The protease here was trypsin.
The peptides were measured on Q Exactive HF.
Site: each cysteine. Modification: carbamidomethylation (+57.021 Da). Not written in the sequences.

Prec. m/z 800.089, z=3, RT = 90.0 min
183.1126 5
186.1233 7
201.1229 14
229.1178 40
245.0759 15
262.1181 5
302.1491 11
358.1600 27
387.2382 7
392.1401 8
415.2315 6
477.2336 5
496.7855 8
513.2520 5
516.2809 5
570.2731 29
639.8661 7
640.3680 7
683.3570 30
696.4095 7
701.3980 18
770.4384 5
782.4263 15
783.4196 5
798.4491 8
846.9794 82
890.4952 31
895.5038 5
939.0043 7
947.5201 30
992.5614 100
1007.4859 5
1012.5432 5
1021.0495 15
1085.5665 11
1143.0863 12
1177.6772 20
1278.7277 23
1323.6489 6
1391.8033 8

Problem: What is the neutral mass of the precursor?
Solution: Subtract 1.00728 from the m/z and multiply the result by 3: 2397.245 Da.

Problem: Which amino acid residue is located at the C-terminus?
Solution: Arginine (R)

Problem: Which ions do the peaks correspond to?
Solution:
- 513.25: y5
- 570.27: y6 +G
- 683.36: y7 +L
- 782.43: y8 +V
- 895.50: y9 +L
- 992.56: y10 +P
- 496.79: y10^2+
- 1177.68: y12 +GK
- 1278.73: y13 +T
- 639.87: y13^2+
- 1391.80: y14 +I
- 696.41: y14^2+
- 798.45: y16^2+ +GF
- 846.98: y17^2+ +P
- 890.50: y18^2+ +S
- 947.52: y19^2+ +N
- 1021.05: y20^2+ +F
- 1085.57: y21^2+ +E
- 1143.09: y22^2+ +D
- 229.12: b2 +ID
- 358.16: b3 +E
- 939.00: y19-NH3^2+
- 1012.54: y20-NH3^2+
- 201.12: a2
- 186.12: internal GK
- 245.08: internal DE
- 262.12: internal FN
- 302.15: internal PGF
- 415.23: internal PGFI
- 516.28: internal PGFIT
- 640.37: y13^2+ 13C

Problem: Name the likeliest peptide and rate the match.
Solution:
* IDEFNSPGFITGKPLVLGGSHGR	very high